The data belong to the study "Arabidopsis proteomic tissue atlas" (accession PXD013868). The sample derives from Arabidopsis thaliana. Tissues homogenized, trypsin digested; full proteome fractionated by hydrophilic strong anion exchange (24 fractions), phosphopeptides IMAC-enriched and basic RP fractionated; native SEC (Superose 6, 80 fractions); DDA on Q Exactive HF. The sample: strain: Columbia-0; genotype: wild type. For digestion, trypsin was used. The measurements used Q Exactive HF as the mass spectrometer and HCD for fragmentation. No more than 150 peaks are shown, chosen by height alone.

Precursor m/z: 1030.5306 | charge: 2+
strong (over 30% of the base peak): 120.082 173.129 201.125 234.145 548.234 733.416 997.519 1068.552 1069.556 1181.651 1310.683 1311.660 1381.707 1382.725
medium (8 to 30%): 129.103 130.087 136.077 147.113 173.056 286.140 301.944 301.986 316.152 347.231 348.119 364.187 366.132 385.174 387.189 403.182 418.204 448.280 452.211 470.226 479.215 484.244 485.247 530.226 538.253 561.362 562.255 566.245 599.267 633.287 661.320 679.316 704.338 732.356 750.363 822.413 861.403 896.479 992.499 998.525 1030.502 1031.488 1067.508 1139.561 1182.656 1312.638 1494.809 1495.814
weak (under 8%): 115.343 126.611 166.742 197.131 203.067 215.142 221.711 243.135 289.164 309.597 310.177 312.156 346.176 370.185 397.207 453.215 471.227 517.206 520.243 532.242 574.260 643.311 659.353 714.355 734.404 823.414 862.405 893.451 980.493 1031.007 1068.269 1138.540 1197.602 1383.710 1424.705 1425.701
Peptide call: TVDSYLAEIATYGDLTISK
Estimated probability: 99%
Chemical formula: C92H146N20O33
Cleavages seen: 16 of 18
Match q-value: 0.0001
Residues the ladder does not order: T1-V2, G13-D14
Annotation: y1 at 147.113; y2 at 234.145; y3 at 347.231; y4 at 448.280; y5 at 561.362; y7 at 733.416; y8 at 896.479; y9 at 997.519; y10 at 1068.552; y11 at 1181.651; y12 at 1310.683; y13 at 1381.707; y14 at 1494.809; b2 at 201.125; b3 at 316.152; b4 at 403.182; b5 at 566.245; b6 at 679.316; b7 at 750.363; b9 at 992.499; y1-H2O at 129.103; y1-NH3 at 130.087; y6-NH3 at 659.353; y9-NH3 at 980.493; b4-H2O at 385.174; b5-H2O at 548.234; b6-H2O at 661.320; b7-H2O at 732.356; b8-H2O at 861.403; a2 at 173.129; a5 at 538.253; internal-GD at 173.056; internal-LT-H2O at 197.131; internal-DS at 203.067; internal-LT at 215.142; internal-EI at 243.135; internal-GDL at 286.140; internal-SYL-H2O at 346.176; internal-DSY-H2O at 348.119; internal-SYL at 364.187; internal-DSY at 366.132; internal-GDLT at 387.189; internal-DSYL at 479.215; imm Y at 136.077; b8-H2O M+1 at 862.405; y9 M+1 at 998.525; y10 M+1 at 1069.556; y11 M+1 at 1182.656; y14 M+1 at 1495.814